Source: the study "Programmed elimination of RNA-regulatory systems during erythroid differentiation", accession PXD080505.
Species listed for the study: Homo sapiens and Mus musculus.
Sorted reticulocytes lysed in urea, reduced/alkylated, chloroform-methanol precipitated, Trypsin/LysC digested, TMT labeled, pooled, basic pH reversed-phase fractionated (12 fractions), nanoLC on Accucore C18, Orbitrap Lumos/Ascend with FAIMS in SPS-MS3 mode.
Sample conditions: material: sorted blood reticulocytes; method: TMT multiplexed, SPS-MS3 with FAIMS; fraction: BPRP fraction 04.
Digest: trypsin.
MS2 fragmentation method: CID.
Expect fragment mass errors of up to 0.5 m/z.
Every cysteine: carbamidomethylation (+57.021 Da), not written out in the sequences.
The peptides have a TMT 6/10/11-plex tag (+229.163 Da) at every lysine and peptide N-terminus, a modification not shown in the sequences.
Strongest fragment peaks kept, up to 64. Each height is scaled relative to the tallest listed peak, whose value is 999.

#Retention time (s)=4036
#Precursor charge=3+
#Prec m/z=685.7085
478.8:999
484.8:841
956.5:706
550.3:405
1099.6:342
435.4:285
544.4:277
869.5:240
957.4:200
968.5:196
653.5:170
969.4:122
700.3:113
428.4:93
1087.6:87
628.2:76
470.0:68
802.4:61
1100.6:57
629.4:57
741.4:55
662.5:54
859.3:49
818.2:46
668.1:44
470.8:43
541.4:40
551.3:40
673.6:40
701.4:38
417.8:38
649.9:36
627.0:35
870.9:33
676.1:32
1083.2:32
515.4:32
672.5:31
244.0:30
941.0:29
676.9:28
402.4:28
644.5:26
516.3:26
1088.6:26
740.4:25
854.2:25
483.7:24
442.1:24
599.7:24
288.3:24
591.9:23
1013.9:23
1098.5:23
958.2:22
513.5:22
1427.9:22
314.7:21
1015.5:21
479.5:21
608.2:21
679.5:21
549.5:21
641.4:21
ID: VVPTNEVMPGGETLNLR - 0.99
Theoretical neutral mass: 2054.1033 Da
Explained intensity: 75%
Backbone bonds with an ion: 10 of 16
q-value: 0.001
From protein: Intermembrane lipid transfer protein VPS13A (Vps13a, Q5H8C4)
Residues: 1702-1718
Protein's organism: Mus musculus
Precursor neutral mass: 2054.104 Da
Order not fixed by the main ion series: V1-V2, P3-N5, P9-G10, G11-T13
Assignments: 288.3 (y2 +LR), 402.4 (y3 +N), 515.4 (y4 +L), 802.4 (y7 +GET), 956.5 (y9 +PG), 478.8 (y9++), 1087.6 (y10 +M), 544.4 (y10++), 428.4 (b2 +VV), 740.4 (b5 +PTN), 869.5 (b6 +E), 435.4 (b6++), 968.5 (b7 +V), 484.8 (b7++), 1099.6 (b8 +M), 550.3 (b8++), 941.0 (b16++), 957.4 (y9 isotope), 969.4 (b7 isotope), 1088.6 (y10 isotope), 1100.6 (b8 isotope)